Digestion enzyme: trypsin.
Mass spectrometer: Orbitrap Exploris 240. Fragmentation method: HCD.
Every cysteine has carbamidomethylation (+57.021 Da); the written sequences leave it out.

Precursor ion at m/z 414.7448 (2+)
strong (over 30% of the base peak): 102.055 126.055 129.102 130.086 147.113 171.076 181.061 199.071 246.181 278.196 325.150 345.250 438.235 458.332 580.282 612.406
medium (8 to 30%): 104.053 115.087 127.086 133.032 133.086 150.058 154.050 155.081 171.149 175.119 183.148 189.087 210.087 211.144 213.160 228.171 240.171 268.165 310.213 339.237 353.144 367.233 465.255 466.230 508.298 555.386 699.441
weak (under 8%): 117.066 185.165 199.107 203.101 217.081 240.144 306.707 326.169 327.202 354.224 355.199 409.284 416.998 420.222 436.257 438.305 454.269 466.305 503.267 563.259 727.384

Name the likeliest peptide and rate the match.
ESGPLVVK 0.99

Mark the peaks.
102.055 -> a1; 127.086 -> internal-GP-CO; 129.102 -> y1-H2O; 130.086 -> y1-NH3; 147.113 -> y1; 155.081 -> internal-GP; 183.148 -> internal-PL-CO; 185.165 -> internal-LV-CO; 189.087 -> a2; 199.071 -> b2-H2O; 211.144 -> internal-PL; 213.160 -> internal-LV; 217.081 -> b2; 228.171 -> y2-H2O; 246.181 -> y2; 268.165 -> internal-GPL; 278.196 -> y5++; 306.707 -> y6++; 310.213 -> internal-PLV; 345.250 -> y3; 353.144 -> b4-H2O; 355.199 -> internal-SGPL; 367.233 -> internal-GPLV; 458.332 -> y4; 466.230 -> b5-H2O; 555.386 -> y5; 612.406 -> y6; 699.441 -> y7

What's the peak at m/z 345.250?
m/z 345.250 is identified as y3, representing the last 3 residues (VVK), charge 1+.